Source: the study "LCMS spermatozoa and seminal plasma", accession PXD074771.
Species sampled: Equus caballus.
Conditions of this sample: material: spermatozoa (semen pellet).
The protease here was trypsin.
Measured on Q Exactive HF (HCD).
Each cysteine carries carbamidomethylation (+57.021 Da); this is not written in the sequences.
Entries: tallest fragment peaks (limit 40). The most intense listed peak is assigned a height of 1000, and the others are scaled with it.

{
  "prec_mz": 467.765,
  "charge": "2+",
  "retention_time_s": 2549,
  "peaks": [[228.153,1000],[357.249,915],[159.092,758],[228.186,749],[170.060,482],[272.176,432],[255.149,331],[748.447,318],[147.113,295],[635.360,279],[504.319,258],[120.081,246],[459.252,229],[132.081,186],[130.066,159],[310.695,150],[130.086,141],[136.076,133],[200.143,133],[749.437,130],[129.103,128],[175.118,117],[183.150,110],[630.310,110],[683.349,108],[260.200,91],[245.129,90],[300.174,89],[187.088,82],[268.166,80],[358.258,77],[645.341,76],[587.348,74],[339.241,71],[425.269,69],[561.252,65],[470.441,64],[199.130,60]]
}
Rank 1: WLMFPLK (confidence 99%)
Chemical formula: C48H71N9O8S
Matched intensity: 49%
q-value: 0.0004
Species: Equus caballus
Order not fixed by the main ion series: none
Matched peaks: 120.081 [F immonium], 129.103 [y1-H2O], 130.086 [y1-NH3], 147.113 [y1], 159.092 [W immonium], 245.129 [int(FP)], 260.200 [y2], 272.176 [a2], 300.174 [b2], 339.241 [y3-H2O], 357.249 [y3], 459.252 [precursor-NH3++], 504.319 [y4], 635.360 [y5], 748.447 [y6]